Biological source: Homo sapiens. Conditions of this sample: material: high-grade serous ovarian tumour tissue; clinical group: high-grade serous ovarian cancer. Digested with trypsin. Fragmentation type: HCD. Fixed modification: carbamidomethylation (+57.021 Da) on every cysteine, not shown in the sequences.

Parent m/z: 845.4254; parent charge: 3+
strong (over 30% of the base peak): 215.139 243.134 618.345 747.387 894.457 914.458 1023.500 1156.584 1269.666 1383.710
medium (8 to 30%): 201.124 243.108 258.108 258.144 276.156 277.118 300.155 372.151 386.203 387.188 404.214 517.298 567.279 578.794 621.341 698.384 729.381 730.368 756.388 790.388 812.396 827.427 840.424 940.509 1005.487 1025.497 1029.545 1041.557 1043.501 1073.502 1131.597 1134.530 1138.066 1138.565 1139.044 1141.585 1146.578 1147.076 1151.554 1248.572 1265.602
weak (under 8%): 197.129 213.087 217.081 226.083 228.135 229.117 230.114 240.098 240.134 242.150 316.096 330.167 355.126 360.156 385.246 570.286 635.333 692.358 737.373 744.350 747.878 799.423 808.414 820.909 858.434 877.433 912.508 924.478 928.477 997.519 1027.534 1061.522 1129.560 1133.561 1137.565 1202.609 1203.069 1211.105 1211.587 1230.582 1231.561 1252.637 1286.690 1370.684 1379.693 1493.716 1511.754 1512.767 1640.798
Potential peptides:
#1 IEGLERELTDLNQEFETLQEK	99%
Modifications: none
Formula: C109H176N28O41
Monoisotopic mass: 2533.2548 Da
Error: -0.2 ppm
Explained intensity: 77%
Observed mass: 2533.254 Da
Fragment ions:
y7 894.457
b10 1156.584
y8 1023.500
a2 215.139
b2 243.134
y5 618.345
y6 747.387
b11 1269.666
b12 1383.710
b8 940.509
y3 404.214
y9 1151.554
y4 517.298
b10²⁺ 578.794
y9-NH3 1134.530
y19²⁺ iso1 1147.076
y3-NH3 387.188
y10 1265.602
b3 300.155
y2 276.156
b9 1041.557
b7 827.427
b10-H2O 1138.565
y3-H2O 386.203
y2-H2O 258.144
QE internal 258.108
NQ internal 243.108
y8-H2O 1005.487
y19²⁺ 1146.578
b13²⁺ 756.388
DL-CO internal 201.124
y9-H2O²⁺ 567.279
y19-NH3²⁺ 1138.066
b14-NH3²⁺ 812.396
y10-NH3 1248.572
NQE internal 372.151
EF internal 277.118
b6 698.384
y6-H2O 729.381
y6-NH3 730.368
b14²⁺ 820.909
DL internal 229.117
LN internal 228.135
TD internal 217.081
LQ internal 242.150
a8 912.508
b12²⁺ 692.358
b11²⁺ 635.333
b11-NH3 1252.637
b13-NH3²⁺ 747.878
y7-NH3 877.433
LTD internal 330.167
QE-CO internal 230.114
y17²⁺ 1061.522
y12 1493.716
QE-H2O internal 240.098
y19-H2O²⁺ 1137.565
b14 1640.798
b10-NH3²⁺ 570.286